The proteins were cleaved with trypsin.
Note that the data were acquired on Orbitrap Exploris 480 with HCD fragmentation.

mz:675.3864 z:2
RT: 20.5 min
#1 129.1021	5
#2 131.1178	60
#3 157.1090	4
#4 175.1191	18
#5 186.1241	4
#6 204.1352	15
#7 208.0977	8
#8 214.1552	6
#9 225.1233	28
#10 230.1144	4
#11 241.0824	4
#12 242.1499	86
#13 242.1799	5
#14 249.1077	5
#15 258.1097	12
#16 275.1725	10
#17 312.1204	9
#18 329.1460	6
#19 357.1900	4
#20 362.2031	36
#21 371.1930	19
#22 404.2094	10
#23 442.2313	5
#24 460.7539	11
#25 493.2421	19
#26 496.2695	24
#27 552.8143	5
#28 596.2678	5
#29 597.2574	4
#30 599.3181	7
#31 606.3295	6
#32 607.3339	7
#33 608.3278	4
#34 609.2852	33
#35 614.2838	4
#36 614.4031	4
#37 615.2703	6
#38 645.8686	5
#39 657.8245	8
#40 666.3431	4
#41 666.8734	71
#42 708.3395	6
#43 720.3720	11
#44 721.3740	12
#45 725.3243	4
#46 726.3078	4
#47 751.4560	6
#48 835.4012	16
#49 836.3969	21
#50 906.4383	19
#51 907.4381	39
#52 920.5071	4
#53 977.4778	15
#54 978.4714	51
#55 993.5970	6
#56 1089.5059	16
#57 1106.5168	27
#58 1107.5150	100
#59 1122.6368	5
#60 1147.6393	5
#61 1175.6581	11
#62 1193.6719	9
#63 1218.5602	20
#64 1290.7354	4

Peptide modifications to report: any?
Modifications to report: none.

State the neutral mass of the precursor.
Computed: 1348.758 Da. Method: (m/z − 1.00728) × 2.

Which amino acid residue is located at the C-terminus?
The residue is arginine (R).

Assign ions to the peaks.
- 157.1090: y1-H2O
- 175.1191: y1
- 357.1900: b3
- 404.2094: b7^2+
- 460.7539: b8^2+
- 496.2695: b9^2+
- 552.8143: b10^2+
- 599.3181: b5
- 614.4031: y6
- 666.8734: p-NH3^2+
- 751.4560: y7
- 920.5071: b8
- 993.5970: y9
- 1122.6368: y10
- 1175.6581: b11
- 1193.6719: y11

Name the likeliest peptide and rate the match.
1. RAELEHALALAR (almost certain, 99%)
Likely co-fragmented peptide: LQEAADNLMSAGK [z=2] - y2 204.1352, b2 242.1499, y3 275.1725, y4 362.2031, b3 371.1930, b4 442.2313, y6 606.3295, y7 720.3720, y8 835.4012, y9 906.4383, y10 977.4778, y11 1106.5168